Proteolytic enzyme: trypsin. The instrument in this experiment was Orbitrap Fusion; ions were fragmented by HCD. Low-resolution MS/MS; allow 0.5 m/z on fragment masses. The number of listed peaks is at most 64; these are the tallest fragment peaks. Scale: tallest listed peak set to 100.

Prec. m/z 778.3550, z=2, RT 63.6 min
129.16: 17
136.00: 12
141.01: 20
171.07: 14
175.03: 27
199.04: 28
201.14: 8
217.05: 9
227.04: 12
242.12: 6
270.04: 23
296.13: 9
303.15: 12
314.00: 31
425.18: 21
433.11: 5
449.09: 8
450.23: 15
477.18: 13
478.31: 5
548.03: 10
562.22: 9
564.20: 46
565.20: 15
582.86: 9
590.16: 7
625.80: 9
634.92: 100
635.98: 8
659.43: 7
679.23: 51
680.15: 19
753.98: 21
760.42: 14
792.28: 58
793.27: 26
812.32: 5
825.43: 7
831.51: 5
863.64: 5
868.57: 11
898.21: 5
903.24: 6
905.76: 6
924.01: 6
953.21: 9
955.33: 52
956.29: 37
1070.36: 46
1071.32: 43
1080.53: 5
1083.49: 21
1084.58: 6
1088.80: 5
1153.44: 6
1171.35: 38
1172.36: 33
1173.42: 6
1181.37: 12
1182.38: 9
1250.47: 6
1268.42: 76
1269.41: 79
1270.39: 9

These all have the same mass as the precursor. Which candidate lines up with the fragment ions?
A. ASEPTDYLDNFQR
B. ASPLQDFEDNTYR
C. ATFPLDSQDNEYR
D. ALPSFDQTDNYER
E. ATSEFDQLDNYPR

A, ASEPTDYLDNFQR. b and y ions with a match: 12 for A, 1 for B, 1 for C, 1 for D and 2 for E.

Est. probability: 0.99
Fragment assignments:
* 136.00 = immonium Y
* 141.01 = b2-H2O+
* 175.03 = y1+
* 270.04 = b3-H2O+
* 303.15 = y2+
* 433.11 = y3-NH3+
* 450.23 = y3+
* 564.20 = y4+
* 565.20 = y4+ isotope
* 625.80 = y10-H2O++
* 634.92 = y10++
* 679.23 = y5+
* 680.15 = y5+ isotope
* 792.28 = y6+
* 793.27 = y6+ isotope
* 955.33 = y7+
* 956.29 = y7+ isotope
* 1070.36 = y8+
* 1153.44 = y9-H2O+
* 1171.35 = y9+
* 1172.36 = y9+ isotope
* 1250.47 = y10-H2O+
* 1268.42 = y10+